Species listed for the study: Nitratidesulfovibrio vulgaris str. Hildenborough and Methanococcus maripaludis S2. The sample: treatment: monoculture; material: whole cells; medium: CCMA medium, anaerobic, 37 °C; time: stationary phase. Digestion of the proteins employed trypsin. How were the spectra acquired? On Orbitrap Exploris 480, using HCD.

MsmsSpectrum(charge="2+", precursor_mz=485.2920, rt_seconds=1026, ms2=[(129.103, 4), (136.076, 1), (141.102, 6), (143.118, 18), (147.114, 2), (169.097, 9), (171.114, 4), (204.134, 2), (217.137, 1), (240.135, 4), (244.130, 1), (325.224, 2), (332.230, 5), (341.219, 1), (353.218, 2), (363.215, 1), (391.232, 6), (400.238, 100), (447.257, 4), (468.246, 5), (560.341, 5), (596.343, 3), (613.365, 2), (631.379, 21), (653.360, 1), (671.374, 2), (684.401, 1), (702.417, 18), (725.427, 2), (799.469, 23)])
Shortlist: {"GIPAAIDKGK": 0.99}
Molecular formula: C43H76N12O13
Calculated monoisotopic mass: 968.5655 Da
Bond coverage: 8 of 9
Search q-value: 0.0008
Taxon: Methanococcus maripaludis
Measured neutral mass: 968.569 Da
Cleavage: one end was not made by the enzyme
Annotated peaks: 147.114 = y1, 204.134 = y2, 332.230 = y3, 447.257 = y4, 560.341 = y5, 631.379 = y6, 702.417 = y7, 799.469 = y8, 400.238 = y8²⁺, 171.114 = b2, 129.103 = y1-H2O, 613.365 = y6-H2O, 684.401 = y7-H2O, 391.232 = y8-H2O²⁺, 143.118 = a2, 141.102 = PA-CO internal, 169.097 = PA internal, 240.135 = PAA internal, 244.130 = DK internal, 353.218 = IPAA internal, 468.246 = PAAID internal, 596.343 = PAAIDK internal